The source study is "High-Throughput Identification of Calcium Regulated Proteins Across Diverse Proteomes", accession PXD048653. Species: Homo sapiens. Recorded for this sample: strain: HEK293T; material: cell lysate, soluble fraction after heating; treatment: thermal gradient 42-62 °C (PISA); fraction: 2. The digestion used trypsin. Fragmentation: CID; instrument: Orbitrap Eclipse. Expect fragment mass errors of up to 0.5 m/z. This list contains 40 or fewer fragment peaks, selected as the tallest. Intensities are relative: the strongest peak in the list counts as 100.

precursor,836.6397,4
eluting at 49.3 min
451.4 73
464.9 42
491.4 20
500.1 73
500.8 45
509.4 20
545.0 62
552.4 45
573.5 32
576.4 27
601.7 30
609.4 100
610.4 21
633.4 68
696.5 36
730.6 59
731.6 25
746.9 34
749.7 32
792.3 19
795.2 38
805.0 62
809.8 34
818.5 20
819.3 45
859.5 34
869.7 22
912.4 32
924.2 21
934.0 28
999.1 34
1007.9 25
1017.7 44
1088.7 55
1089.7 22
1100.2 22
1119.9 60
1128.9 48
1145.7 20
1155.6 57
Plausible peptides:
1. (tmtpro)-AEAGPESAAGGQEEEEGEDEEELSGTK(tmtpro): near certain, 99%
Molecular formula: C124[13C]14H217N31[15N]4O60; Calculated monoisotopic mass: 3342.5356 Da; Explained intensity: 52%; Bond coverage: 12 of 26; From protein: Zinc finger CCCH-type with G patch domain-containing protein (ZGPAT, Q8N5A5); Position in protein: 107-133; Order not shown by the fragments: A1-A3, P5-A8, G11-E13, G17-L23
Assigned peaks: y1 = 451.4; b8(2+) = 509.4; y2 = 552.4; b3 = 576.4; y3 = 609.4; y3 M+1 = 610.4; b4 = 633.4; y4 = 696.5; b13(2+) = 730.6; b14(2+) = 795.2; b6 or b15(2+) = 859.5; y13-H2O(2+) = 869.7; b16(2+) = 924.2; y14-H2O(2+) = 934.0; y15(2+) or b18-H2O(2+) = 1007.9; b8 = 1017.7; b9 = 1088.7; b9 M+1 = 1089.7; y17(2+) = 1100.2; y18(2+) = 1128.9; b10 = 1145.7